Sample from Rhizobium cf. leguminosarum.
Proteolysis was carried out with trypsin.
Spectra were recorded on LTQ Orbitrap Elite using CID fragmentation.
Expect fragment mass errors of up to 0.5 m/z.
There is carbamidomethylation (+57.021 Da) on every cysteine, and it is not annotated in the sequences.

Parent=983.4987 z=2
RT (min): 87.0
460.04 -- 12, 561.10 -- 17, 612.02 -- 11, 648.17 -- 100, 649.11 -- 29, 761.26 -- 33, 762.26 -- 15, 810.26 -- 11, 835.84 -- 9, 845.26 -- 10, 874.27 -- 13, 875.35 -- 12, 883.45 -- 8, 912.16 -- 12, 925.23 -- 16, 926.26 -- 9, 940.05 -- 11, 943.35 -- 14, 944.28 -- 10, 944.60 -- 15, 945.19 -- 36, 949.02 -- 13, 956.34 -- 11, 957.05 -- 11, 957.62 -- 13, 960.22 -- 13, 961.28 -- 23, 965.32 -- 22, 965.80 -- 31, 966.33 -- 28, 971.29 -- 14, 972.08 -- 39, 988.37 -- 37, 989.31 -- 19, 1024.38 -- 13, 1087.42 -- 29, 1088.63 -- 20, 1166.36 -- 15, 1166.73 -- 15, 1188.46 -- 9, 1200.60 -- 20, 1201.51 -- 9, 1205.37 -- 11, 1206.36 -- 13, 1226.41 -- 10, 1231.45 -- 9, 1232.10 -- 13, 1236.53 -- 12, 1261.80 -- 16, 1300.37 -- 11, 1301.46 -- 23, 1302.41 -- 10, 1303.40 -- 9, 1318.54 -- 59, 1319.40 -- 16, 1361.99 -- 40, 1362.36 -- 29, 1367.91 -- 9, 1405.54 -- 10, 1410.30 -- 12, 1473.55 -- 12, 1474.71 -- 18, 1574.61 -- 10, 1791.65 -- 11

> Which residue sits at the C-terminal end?
Arginine, R.

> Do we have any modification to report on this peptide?
No.

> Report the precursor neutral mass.
Subtract 1.00728 from the m/z and multiply the result by 2: 1964.983 Da.

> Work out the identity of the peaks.
460.04	y4
561.10	y5
648.17	y6
649.11	y6 M+1
761.26	y7
762.26	y7 M+1
874.27	y8
960.22	b9-H2O
961.28	b9-NH3
988.37	y9
989.31	y9 M+1
1087.42	y10
1188.46	b11-NH3
1200.60	y11
1201.51	y11 M+1
1205.37	b11
1301.46	b12-NH3
1302.41	b12-NH3 M+1
1318.54	b12
1319.40	b12 M+1
1405.54	b13
1473.55	y14
1574.61	y15
1791.65	b17

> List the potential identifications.
NYNTGSELVNLISTGEVR
Confidence: 99%

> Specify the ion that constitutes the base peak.
The identity of the m/z 648.17 peak is y6: the last 6 residues (STGEVR), charge 1+.

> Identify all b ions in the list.
b11, b12, b13 and b17.